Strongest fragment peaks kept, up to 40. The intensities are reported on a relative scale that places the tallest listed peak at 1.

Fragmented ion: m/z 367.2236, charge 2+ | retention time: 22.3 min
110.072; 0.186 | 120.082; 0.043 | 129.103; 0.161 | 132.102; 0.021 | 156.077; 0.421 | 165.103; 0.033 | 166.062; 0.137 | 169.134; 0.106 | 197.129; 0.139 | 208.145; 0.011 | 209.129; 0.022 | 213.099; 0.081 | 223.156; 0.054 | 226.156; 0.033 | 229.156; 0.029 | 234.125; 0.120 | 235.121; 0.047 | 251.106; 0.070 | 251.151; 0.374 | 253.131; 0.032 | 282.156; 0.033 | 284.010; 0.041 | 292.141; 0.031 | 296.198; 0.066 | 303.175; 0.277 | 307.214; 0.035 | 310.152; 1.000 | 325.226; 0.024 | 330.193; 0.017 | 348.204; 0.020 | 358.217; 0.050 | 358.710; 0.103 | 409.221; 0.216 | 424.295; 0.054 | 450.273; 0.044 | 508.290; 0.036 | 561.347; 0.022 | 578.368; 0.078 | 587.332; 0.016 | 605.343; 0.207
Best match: KPVVPGH
Chance of being right: 99%
Could also be: nothing close
PTMs: none | Theoretical neutral mass: 732.4283 Da | Mass error: +6.0 ppm | Share of listed intensity explained: 72% | Observed mass: 732.433 Da | Stretches of unproven order: none
What each peak is:
110.072,imm. H
156.077,y(1)
169.134,int PV-CO
197.129,int PV
208.145,b(2)-H2O
209.129,b(2)-NH3
213.099,y(2)
226.156,b(2)
292.141,y(3)-H2O
296.198,int PVV
303.175,y(6)++
307.214,b(3)-H2O
310.152,y(3)
325.226,b(3)
358.217,precursor-H2O++
358.710,precursor-NH3++
409.221,y(4)
424.295,b(4)
450.273,int PVVPG
508.290,y(5)
561.347,b(6)-NH3
578.368,b(6)
605.343,y(6)

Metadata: The specimen is from Homo sapiens. Fragmented by HCD.